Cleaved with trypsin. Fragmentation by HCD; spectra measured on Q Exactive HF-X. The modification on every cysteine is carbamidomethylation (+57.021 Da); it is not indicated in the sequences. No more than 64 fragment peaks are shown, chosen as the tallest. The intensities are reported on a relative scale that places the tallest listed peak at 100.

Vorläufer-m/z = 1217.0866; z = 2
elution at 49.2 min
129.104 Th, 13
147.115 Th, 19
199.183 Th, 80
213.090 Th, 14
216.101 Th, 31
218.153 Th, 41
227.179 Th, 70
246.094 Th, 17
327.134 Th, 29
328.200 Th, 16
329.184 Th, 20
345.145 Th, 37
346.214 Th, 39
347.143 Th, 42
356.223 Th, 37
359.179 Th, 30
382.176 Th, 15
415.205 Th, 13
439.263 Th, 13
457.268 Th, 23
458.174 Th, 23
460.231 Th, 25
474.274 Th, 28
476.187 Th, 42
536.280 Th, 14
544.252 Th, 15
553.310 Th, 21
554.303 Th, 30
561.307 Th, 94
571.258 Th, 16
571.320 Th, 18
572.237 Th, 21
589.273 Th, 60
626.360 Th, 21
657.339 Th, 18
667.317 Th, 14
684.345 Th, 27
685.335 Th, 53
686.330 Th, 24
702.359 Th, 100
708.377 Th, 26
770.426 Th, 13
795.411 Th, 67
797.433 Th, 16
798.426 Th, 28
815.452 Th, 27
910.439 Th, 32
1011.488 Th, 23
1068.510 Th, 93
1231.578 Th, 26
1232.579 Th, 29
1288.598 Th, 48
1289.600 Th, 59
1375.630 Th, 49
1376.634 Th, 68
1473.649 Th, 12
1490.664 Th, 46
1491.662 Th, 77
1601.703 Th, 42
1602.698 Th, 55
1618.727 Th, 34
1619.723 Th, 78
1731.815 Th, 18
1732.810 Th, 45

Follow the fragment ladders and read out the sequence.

A precursor at m/z 1217.0866 with charge 2+ means a neutral mass of 2432.159 Da.

Reading from the C-terminal end, the y series starts at water plus a proton (19.018):
y1 147.115: +128.097 = K
y2 218.153: +71.038 = A
y3 346.214: +128.061 = Q
y4 474.274: +128.060 = Q
y5 561.307: +87.033 = S
y6 708.377: +147.070 = F
y7 795.411: +87.034 = S
y8 910.439: +115.028 = D
y9 1011.488: +101.049 = T
y10 1068.510: +57.022 = G
y11 1231.578: +163.068 = Y
y12 1288.598: +57.020 = G
y13 1375.630: +87.032 = S
y14 1490.664: +115.034 = D
y15 1618.727: +128.063 = Q
y16 1731.815: +113.088 = L/I
Remainder from the last y ion to MH+: 701.35 = a gap, left open

From the N-terminus, the b series, with one proton (1.007) as its origin:
b2 227.179: +226.172 = maybe L/I + L/I
b3 356.223: +129.044 = E
b4 457.268: +101.045 = T
b5 571.320: +114.052 = N
b6 702.359: +131.039 = M
b7 815.452: +113.093 = L/I

Putting the steps together: <gap 226.172>ETNMLQDSGYGTDSFSQQAK. This is not a full sequence. Any L could be I.

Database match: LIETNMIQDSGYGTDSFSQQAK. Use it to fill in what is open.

226.172 Da is LI, whose residues add up to 226.168.
Its calculated mass is 2432.117 Da, and the precursor gives 2432.159.

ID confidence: 0.99
Ion assignments: y1-H2O at 129.104; y1 at 147.115; a2 at 199.183; TN internal at 216.101; y2 at 218.153; b2 at 227.179; NM internal at 246.094; ETN-H2O internal at 327.134; y3-H2O at 328.200; y3-NH3 at 329.184; ETN internal at 345.145; y3 at 346.214; TNM internal at 347.143; b3 at 356.223; NMI internal at 359.179; b4-H2O at 439.263; b4 at 457.268; TNMI internal at 460.231; y4 at 474.274; ETNM internal at 476.187; b5-H2O at 553.310; y5 at 561.307; b5 at 571.320; b6-H2O at 684.345; b6-NH3 at 685.335; b6 at 702.359; y6 at 708.377; y7 at 795.411; b7-H2O at 797.433; b7 at 815.452; y8 at 910.439; y9 at 1011.488; y10 at 1068.510; y11 at 1231.578; y11 iso1 at 1232.579; y12 at 1288.598; y12 iso1 at 1289.600; y13 at 1375.630; y13 iso1 at 1376.634; y14 at 1490.664; y14 iso1 at 1491.662; y15-NH3 at 1601.703; y15-NH3 iso1 at 1602.698; y15 at 1618.727; y16 at 1731.815